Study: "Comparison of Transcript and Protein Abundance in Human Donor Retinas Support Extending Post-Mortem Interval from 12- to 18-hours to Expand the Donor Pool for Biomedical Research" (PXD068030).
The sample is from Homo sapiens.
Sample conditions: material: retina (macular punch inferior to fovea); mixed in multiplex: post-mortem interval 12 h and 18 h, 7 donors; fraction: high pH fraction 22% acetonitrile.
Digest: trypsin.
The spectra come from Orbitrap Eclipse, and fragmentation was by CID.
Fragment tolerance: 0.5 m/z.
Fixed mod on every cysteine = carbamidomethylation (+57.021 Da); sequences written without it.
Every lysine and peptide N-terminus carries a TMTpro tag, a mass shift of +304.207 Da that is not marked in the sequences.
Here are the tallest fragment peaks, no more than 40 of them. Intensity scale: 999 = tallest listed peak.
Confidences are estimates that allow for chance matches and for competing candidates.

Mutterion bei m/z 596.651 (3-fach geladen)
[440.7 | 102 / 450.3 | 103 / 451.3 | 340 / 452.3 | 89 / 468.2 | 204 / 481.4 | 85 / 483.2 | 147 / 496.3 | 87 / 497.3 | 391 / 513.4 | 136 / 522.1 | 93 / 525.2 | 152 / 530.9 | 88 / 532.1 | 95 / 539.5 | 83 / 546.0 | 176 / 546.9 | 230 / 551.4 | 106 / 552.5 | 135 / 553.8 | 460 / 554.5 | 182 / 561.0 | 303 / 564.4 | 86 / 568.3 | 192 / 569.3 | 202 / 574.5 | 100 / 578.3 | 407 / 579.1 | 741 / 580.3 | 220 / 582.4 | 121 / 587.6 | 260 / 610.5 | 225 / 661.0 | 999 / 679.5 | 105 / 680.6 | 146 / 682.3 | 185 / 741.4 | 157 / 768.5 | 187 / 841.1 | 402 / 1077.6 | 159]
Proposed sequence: DPAYELLITGGTYA - 0.60; something unlisted - 0.40
Assignments: y5-H2O+ at 450.3; y5+ at 468.2; b6++ at 497.3; b7++ at 553.8; y6+ at 569.3; b8++ at 610.5; b9++ at 661.0; b10-H2O++ at 680.6; y7+ at 682.3; b12++ at 768.5; b13-H2O++ at 841.1